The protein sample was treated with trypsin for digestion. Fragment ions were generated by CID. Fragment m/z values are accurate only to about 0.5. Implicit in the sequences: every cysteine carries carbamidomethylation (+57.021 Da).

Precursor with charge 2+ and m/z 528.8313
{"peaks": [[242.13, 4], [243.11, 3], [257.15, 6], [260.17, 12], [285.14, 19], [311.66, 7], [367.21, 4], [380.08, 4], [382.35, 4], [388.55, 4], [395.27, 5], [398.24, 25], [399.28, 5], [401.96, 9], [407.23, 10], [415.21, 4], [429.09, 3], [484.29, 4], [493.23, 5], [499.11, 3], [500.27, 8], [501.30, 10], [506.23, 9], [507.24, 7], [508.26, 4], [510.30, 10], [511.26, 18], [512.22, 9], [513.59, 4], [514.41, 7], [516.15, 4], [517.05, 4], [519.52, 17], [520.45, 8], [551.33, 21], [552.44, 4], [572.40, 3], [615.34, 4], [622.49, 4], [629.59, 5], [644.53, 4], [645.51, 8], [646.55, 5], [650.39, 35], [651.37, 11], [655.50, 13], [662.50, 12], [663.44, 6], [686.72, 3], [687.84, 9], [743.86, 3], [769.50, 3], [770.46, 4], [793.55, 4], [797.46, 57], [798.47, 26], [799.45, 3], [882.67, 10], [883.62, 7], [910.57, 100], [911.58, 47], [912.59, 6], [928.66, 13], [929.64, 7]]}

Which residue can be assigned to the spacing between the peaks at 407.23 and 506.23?
The spacing comes out at 99.00. That corresponds to valine (V), residue mass 99.07.

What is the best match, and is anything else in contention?
(-17.03)-QGIIRVFLK
Confidence: near certain, 99%

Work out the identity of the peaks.
260.17	y2 +LK
407.23	y3 +F
506.23	y4 +V
662.50	y5 +R
395.27	b4
551.33	b5 +R
650.39	b6 +V
797.46	b7 +F
910.57	b8 +L
928.66	y8-NH3
367.21	a4
769.50	a7
552.44	b5 isotope
651.37	b6 isotope
663.44	y5 isotope
798.47	b7 isotope
911.58	b8 isotope
929.64	y8-NH3 isotope

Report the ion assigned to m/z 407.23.
m/z 407.23 is assigned as y3, that is, the last 3 residues (FLK), charge 1+.

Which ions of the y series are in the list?
y2, y3, y4 and y5.

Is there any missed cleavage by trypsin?
The chain stayed uncut after R5, which makes 1.